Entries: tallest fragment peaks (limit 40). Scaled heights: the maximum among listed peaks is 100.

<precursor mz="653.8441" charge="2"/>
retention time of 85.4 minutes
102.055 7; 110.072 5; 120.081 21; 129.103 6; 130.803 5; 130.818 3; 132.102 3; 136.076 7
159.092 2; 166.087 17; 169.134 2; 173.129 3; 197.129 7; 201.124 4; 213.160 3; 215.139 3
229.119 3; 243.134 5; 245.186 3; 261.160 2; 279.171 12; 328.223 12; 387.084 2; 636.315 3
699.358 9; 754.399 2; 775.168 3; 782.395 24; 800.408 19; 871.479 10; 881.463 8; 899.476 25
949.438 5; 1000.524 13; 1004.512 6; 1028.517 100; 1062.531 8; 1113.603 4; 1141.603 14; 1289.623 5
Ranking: {"RLWNETVELF": "99%"}
Backbone bonds with an ion: 5 of 9; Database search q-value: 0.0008; From protein: DEP domain-containing protein 1B (DEPDC1B, Q8WUY9); Measured neutral mass: 1305.674 Da; Residues the ladder does not order: R1-E5
Assigned peaks: 102.06 -> immonium E; 120.08 -> immonium F; 159.09 -> immonium W; 166.09 -> y1; 173.13 -> internal TV-CO; 201.12 -> internal TV; 215.14 -> internal EL-CO; 229.12 -> internal VE; 243.13 -> internal EL; 261.16 -> y2-H2O; 279.17 -> y2; 699.36 -> b5; 782.40 -> b6-H2O; 800.41 -> b6; 871.48 -> a7; 881.46 -> b7-H2O; 899.48 -> b7; 1000.52 -> a8; 1028.52 -> b8; 1113.60 -> a9; 1141.60 -> b9

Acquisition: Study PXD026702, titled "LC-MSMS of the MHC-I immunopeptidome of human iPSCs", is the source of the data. The sample material stems from Homo sapiens. Experimental condition: strain: Fibro-iPSC; material: cells; treatment: interferon gamma; dose: 40 ng/mL; time: 72 hours; extract: MHC class I immunoprecipitation (W6/32). Take into account that no protease digestion was applied to these peptides. Run on Q Exactive HF.